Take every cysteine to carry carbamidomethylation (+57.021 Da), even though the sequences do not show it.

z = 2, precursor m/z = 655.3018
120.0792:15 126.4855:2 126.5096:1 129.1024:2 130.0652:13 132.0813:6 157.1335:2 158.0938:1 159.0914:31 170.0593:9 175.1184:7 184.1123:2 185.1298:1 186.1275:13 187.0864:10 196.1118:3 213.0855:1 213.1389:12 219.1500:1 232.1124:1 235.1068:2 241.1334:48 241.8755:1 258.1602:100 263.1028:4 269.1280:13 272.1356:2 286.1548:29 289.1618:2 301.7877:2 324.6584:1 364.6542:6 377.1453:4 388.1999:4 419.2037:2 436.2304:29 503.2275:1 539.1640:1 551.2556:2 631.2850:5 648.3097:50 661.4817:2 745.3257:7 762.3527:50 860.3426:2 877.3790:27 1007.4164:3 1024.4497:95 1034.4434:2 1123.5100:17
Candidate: WVFDNPDFNR
Est. probability: 0.99
Modifications: none | Chemical formula: C61H80N16O17 | Calculated mass: 1308.5887 Da | Mass error: +0.2 ppm | Intensity explained: 75% | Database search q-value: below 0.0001 | Neutral mass: 1308.589 Da | Residues the ladder does not order: none
Ions assigned: imm F at 120.0792, y1-NH3 at 158.0938, imm W at 159.0914, y1 at 175.1184, internal PD at 213.0855, internal FD-CO at 235.1068, a2 at 258.1602, internal FD at 263.1028, y2-NH3 at 272.1356, b2 at 286.1548, y2 at 289.1618, y5²⁺ at 324.6584, internal FDN at 377.1453, y3-NH3 at 419.2037, y3 at 436.2304, y4 at 551.2556, y5-NH3 at 631.2850, y5 at 648.3097, y6-NH3 at 745.3257, y6 at 762.3527, y7 at 877.3790, y8-NH3 at 1007.4164, y8 at 1024.4497, y9 at 1123.5100

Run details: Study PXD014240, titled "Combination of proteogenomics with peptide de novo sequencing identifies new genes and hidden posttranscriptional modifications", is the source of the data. The analysed material came from Sordaria macrospora. Recorded for this sample: strain: R19027 (wild type); genotype: wild type; genome: PRJNA391581; material: mycelium; time: 7 days; medium: BMM liquid medium; method: trypsin digestion, pH 8. The digest was prepared with trypsin.